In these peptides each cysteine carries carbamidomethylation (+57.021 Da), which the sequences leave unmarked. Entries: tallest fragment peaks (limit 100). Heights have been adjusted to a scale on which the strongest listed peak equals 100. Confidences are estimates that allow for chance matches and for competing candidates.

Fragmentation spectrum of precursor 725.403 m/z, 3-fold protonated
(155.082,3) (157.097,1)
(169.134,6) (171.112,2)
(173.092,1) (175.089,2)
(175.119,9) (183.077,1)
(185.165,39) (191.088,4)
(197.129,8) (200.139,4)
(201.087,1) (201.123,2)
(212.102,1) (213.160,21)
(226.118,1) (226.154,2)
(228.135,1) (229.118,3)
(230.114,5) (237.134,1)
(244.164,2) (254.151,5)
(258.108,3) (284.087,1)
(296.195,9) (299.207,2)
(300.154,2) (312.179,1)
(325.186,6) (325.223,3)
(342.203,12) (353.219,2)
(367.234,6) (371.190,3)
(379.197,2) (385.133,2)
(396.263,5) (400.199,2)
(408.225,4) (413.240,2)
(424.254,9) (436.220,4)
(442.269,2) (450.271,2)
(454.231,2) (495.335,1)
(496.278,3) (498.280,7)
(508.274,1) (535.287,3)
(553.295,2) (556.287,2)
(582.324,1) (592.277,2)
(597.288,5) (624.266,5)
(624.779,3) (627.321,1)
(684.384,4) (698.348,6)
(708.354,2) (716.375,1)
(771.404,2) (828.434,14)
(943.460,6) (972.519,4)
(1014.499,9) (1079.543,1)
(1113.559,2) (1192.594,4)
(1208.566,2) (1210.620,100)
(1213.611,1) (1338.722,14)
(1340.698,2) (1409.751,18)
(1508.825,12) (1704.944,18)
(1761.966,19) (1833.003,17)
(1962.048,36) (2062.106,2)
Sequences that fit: {"LVEAGPVVAKPVADGSSVSVHR": "99%"}
Modifications: none; Formula: C95H160N28O30; Calculated monoisotopic mass: 2173.1855 Da; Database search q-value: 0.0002; Protein match: D-alanine--D-alanine ligase (ddlB, A0ABY3ZB81); Residues: 173-194; Measured neutral mass: 2173.187 Da
Fragment matches: 175.119 is y1, 312.179 is y2, 498.280 is y4, 684.384 is y6, 828.434 is y8, 943.460 is y9, 1014.499 is y10, 1113.559 is y11, 1210.620 is y12, 1338.722 is y13, 1409.751 is y14, 1508.825 is y15, 1704.944 is y17, 1761.966 is y18, 1833.003 is y19, 1962.048 is y20, 213.160 is b2, 342.203 is b3, 413.240 is b4, 972.519 is y20-H2O²⁺, 185.165 is a2, 155.082 is int. GP, 169.134 is int. PV-CO, 171.112 is int. VA, 173.092 is int. EA-CO, 183.077 is int. EA-H2O, 197.129 is int. PV, 200.139 is int. AK, 201.087 is int. EA, 201.123 is int. VE-CO, 226.118 is int. AGP, 226.154 is int. KP, 229.118 is int. VE, 237.134 is int. VH, 254.151 is int. GPV, 258.108 is int. EAG, 296.195 is int. PVV, 299.207 is int. VAK, 300.154 is int. VEA, 325.186 is int. AGPV, 325.223 is int. KPV, 353.219 is int. GPVV, 367.234 is int. PVVA, 396.263 is int. VAKP

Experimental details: Species sampled: Streptomyces rimosus subsp. rimosus. Experimental condition: material: cells. Digestion was done with trypsin. The mass spectrometer was Q Exactive HF. Fragments with a clear isotope pattern were recalculated as singly charged ions.